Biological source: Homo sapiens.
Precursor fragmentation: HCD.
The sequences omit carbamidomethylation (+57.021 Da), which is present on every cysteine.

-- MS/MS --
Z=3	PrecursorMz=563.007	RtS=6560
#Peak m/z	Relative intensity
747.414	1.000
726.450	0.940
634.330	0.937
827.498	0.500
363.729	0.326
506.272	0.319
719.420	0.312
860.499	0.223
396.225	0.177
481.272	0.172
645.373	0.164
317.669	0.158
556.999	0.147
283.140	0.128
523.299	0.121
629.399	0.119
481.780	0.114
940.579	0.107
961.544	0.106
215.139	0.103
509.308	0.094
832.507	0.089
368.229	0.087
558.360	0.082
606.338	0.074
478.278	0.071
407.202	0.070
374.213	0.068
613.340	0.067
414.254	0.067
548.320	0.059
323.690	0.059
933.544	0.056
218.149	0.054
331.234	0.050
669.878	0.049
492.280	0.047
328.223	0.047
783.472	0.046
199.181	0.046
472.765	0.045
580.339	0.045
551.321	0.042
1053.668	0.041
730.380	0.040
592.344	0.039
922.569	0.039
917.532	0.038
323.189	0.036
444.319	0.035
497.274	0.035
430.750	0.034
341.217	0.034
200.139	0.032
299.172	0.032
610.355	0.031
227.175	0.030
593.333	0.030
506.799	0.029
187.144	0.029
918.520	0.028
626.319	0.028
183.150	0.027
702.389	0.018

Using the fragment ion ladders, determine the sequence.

Charge 3+ and m/z 563.007 put the neutral mass of the precursor at 1685.999 Da.

The y-ion series, read from the C-terminus, with a start of 19.018 (water plus a proton):
y2 218.149: +199.131 = a mass that would fit A + K
y3 331.234: +113.085 = L/I
y4 444.319: +113.085 = L/I
y5 558.360: +114.041 = N
y6 629.399: +71.039 = A
y7 726.450: +97.051 = P
y8 827.498: +101.048 = T
y9 940.579: +113.081 = L/I
y10 1053.668: +113.089 = L/I
From the end of the y ladder to the whole peptide (MH+): 633.34 = a stretch that the mass alone does not identify

For the b series, read from the N-terminus and start from a proton (1.007):
b(n) 407.202: +406.195 = a stretch that the mass alone does not identify
b(n) 506.272: +99.070 = V
b(n) 634.330: +128.058 = Q
b(n) 747.414: +113.084 = L/I
b(n) 860.499: +113.085 = L/I
b(n) 961.544: +101.045 = T

Combined: (406.195 Da)VQLLTPANLL(199.131 Da). These steps give only the mass of each gap. L is written for L/I.

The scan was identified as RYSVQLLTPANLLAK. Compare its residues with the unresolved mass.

Gap 406.195 -> RYS (406.196)
Gap 199.131 -> AK (199.132)
The whole peptide comes to 1685.983 Da, against 1685.999 measured.

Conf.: 99%
Annotation: b6 747.414; y7 726.450; b5 634.330; y8 827.498; y7++ 363.729; b4 506.272; a6 719.420; b7 860.499; internal-PANL 396.225; b8++ 481.272; b5++ 317.669; p-H2O+++ 556.999; internal-PAN 283.140; y6 629.399; y9 940.579; b8 961.544; internal-LT 215.139; internal-PANLL 509.308; a7 832.507; y5 558.360; a5 606.338; a4 478.278; b3 407.202; b6++ 374.213; b11-H2O++ 613.340; y8++ 414.254; y2 218.149; y3 331.234; b12-H2O++ 669.878; internal-LLT 328.223; internal-LL-CO 199.181; b8-NH3++ 472.765; y10 1053.668; b6-NH3 730.380; y9-H2O 922.569; y4 444.319; b7++ 430.750; internal-VQL 341.217; y2-H2O 200.139; internal-ANL 299.172; internal-LL 227.175; internal-LT-CO 187.144